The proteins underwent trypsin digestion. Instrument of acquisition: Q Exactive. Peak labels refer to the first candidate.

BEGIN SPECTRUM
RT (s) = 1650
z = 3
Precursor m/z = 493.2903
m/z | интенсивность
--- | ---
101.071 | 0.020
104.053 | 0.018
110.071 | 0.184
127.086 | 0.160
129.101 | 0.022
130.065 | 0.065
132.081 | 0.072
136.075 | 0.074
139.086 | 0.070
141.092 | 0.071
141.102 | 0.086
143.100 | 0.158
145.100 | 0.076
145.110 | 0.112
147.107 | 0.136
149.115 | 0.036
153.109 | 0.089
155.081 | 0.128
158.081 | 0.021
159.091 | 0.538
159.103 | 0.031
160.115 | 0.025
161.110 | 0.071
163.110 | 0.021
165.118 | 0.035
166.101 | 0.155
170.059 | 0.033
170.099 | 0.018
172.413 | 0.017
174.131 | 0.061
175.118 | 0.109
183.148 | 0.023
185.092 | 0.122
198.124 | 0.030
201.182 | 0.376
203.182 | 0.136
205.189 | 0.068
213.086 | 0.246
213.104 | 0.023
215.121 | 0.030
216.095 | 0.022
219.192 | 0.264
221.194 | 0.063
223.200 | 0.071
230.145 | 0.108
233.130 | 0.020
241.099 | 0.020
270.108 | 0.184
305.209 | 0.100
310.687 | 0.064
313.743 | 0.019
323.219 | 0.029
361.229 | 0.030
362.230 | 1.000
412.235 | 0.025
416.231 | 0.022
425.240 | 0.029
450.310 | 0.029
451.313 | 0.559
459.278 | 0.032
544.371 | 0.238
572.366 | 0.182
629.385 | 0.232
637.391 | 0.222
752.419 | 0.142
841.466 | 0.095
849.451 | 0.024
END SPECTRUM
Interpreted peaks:
ion	m/z
y1 +K[iTRAQ8plex]	451.313
y2 +W	637.391
y3 +N[Deamidated]	752.419
y4^2 +P	425.240
b1 +[iTRAQ8plex]-G	362.230
b2 +P	459.278
b3 +L	572.366
b4 +G	629.385
b6 +PN[Deamidated]	841.466
y2-NH3^2	310.687
a3	544.371
internal GP-CO	127.086
internal GP	155.081
internal PN[Deamidated]-CO	185.092
internal PN[Deamidated]	213.086
internal GPN[Deamidated]	270.108
immonium W	159.091
cleaved tag	305.209
Sequence: [iTRAQ8plex]-GPLGPN[Deamidated]WK[iTRAQ8plex]
Confidence in the match: very strong, 99%
Lower-ranked matches: nothing close
Formula: C55[13C]14H108N16[15N]2O17 | Error: -4.0 ppm | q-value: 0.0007 | Precursor neutral mass: 1476.849 Da